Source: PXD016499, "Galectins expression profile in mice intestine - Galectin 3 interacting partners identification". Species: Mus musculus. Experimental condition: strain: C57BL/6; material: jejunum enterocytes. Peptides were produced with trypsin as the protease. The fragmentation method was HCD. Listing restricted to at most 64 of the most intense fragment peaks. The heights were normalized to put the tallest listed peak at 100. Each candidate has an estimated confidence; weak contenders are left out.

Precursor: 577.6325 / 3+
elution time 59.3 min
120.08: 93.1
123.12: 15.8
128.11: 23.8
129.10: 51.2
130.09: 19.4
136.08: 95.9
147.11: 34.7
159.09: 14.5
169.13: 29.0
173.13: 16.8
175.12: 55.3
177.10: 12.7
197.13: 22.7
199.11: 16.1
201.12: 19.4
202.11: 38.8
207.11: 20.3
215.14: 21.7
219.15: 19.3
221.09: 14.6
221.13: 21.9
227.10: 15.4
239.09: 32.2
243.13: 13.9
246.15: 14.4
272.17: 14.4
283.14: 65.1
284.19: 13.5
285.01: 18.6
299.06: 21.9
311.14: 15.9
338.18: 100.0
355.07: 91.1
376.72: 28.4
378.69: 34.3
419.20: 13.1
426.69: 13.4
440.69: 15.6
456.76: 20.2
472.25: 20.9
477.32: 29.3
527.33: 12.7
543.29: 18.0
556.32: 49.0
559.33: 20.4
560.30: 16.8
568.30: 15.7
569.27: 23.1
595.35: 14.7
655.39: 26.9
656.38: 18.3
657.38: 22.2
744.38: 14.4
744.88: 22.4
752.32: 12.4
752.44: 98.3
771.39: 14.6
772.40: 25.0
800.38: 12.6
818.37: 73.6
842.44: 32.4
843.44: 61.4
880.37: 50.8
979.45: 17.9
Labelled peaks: 128.11 a(1) | 175.12 y(1) | 272.17 y(2) | 376.72 y(7)++ | 440.69 b(7)++ | 556.32 y(5) | 655.39 y(6) | 752.32 b(6) | 752.44 y(7) | 880.37 b(7) | 979.45 b(8)
Possible peptides:
1) [Acetyl]-IQEHSDQVPVGNIPR | 0.65
Observed mass: 1729.876 Da